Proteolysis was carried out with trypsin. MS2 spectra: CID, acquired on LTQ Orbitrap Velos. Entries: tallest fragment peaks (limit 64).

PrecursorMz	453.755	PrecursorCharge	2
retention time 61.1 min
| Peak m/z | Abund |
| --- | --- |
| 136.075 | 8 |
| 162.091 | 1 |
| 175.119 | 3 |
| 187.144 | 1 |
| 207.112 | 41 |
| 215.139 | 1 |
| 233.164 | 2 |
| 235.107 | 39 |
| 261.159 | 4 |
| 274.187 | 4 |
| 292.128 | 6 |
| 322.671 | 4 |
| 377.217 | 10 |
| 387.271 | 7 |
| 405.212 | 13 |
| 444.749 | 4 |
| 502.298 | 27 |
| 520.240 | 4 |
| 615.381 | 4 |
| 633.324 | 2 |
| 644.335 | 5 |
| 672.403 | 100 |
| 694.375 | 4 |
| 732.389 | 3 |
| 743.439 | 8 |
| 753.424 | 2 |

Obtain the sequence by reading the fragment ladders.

A neutral mass of 905.495 Da follows from the precursor at m/z 453.755 with charge 2+.

The y series is read from the C-terminus and starts from water plus a proton (19.018):
y1 175.119: +156.101 = R
y2 274.187: +99.068 = V
y3 387.271: +113.084 = L/I
y4 502.298: +115.027 = D
y5 615.381: +113.083 = L/I
y6 672.403: +57.022 = G
y7 743.439: +71.036 = A
Remainder from the last y ion to MH+: 163.06 = Y

b series, reading in from the N-terminus, initial value a proton (1.007):
b2 235.107: +234.100 = perhaps A + Y, or F + S, or H + P (order unknown)
b3 292.128: +57.021 = G
b4 405.212: +113.084 = L/I
b5 520.240: +115.028 = D
b6 633.324: +113.084 = L/I
b7 732.389: +99.065 = V
Between the last b ion and the whole peptide (MH+ - H2O): 156.10 = R

Answer: the peptide is YAGLDLVR, with calculated mass 905.497 Da. The masses do not tell L from I, so that choice is not read from the ladders.

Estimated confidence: 0.99
Identified fragments: 175.119 y1 | 274.187 y2 | 387.271 y3 | 502.298 y4 | 615.381 y5 | 672.403 y6 | 743.439 y7 | 235.107 b2 | 292.128 b3 | 405.212 b4 | 520.240 b5 | 633.324 b6 | 732.389 b7 | 207.112 a2 | 377.217 a4 | 444.749 prec-H2O++ | 136.075 imm Y